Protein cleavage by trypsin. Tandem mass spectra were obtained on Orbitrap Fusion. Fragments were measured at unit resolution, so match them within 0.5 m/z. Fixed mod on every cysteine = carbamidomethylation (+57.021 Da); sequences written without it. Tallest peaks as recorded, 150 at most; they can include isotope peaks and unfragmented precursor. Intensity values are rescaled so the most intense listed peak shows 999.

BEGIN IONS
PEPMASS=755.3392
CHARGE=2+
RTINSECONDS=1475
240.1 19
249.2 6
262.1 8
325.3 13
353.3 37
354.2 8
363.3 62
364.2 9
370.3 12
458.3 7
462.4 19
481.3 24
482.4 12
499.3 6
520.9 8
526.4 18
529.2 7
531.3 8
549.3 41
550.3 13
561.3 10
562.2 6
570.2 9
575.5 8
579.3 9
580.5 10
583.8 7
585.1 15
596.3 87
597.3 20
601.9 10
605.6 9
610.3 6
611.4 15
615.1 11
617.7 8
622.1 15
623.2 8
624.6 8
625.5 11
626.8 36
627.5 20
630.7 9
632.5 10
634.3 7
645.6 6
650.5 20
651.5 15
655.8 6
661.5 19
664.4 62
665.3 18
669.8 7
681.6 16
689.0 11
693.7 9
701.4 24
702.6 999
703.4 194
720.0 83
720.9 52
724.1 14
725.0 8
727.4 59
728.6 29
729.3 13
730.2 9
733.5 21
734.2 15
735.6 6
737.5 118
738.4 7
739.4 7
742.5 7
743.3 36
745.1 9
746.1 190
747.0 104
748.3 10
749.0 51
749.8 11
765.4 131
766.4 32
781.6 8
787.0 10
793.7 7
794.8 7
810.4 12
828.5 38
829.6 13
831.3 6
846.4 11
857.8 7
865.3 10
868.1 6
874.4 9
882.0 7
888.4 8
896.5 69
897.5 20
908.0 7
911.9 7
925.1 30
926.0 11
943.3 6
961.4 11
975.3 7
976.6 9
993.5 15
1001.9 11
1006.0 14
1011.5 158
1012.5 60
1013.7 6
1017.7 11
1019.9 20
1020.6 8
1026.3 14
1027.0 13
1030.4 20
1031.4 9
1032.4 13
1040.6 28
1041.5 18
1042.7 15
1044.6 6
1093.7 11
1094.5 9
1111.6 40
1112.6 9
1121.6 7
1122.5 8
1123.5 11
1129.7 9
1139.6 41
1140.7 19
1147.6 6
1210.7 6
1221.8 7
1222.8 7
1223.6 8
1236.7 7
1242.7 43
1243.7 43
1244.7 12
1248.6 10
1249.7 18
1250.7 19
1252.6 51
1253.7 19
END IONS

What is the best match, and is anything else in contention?
EQLQDMTDSVTDK, 0.99

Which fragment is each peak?
| m/z | ion |
|---|---|
| 746.1 | precursor-H2O 2+ |
| 1011.5 | y9 |
| 765.4 | y7 |
| 596.3 | b5-H2O |
| 896.5 | y8 |
| 363.3 | y3 |
| 664.4 | y6 |
| 1012.5 | y9 isotope |
| 727.4 | b6-H2O |
| 1252.6 | y11 |
| 1139.6 | y10 |
| 549.3 | y5 |
| 828.5 | b7-H2O |
| 353.3 | b3-H2O |
| 626.8 | y11 2+ |
| 766.4 | y7 isotope |
| 728.6 | b6-H2O isotope |
| 481.3 | b4-H2O |
| 897.5 | y8 isotope |
| 1030.4 | b9-H2O |
| 1253.7 | y11 isotope |
| 1140.7 | y10 isotope |
| 665.3 | y6 isotope |
| 829.6 | b7-H2O isotope |
| 550.3 | y5 isotope |
| 364.2 | y3 isotope |
| 1031.4 | b9-H2O isotope |